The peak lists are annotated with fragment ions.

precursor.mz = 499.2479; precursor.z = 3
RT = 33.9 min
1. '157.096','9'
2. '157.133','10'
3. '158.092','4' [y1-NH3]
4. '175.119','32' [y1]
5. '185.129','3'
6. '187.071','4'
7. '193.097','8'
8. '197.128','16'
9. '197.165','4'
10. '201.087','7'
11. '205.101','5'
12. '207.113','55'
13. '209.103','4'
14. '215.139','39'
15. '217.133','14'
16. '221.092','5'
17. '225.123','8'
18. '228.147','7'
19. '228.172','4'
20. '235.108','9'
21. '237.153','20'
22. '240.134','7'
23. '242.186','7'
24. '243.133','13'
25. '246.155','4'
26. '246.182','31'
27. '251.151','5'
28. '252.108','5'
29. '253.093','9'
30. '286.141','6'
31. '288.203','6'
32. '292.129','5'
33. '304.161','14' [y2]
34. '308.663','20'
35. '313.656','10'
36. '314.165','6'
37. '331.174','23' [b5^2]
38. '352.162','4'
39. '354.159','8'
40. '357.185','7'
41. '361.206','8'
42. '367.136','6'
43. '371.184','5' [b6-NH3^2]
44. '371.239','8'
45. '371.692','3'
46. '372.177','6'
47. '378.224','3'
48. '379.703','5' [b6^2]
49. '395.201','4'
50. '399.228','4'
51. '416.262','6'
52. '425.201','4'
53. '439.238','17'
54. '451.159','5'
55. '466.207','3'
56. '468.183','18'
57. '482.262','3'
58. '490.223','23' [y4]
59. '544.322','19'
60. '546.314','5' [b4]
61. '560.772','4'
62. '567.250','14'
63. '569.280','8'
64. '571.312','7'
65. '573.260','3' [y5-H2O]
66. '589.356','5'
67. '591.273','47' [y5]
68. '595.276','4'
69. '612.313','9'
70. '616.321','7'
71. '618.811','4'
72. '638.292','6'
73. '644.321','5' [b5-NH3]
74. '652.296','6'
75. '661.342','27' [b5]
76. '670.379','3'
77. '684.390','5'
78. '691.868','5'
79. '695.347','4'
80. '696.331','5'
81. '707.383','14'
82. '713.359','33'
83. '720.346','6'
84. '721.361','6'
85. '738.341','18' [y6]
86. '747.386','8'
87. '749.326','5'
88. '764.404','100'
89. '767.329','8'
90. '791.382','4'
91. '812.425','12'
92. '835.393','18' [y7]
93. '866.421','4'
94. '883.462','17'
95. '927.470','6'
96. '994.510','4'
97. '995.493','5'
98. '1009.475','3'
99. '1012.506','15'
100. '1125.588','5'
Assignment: RFGK(cam)DPFTGEER (prob. 0.60); else (cam)-RFGKDPFTGEER (prob. 0.10)
The doubt is over which residue is modified.
Precursor neutral mass: 1494.722 Da

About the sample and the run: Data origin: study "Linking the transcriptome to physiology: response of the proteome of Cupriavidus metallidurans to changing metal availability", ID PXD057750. The biological material was derived from Cupriavidus metallidurans CH34. Sample conditions: medium: Tris-buffered mineral salt medium with sodium gluconate. Protease: trypsin. Acquired on Orbitrap Exploris 480 with HCD.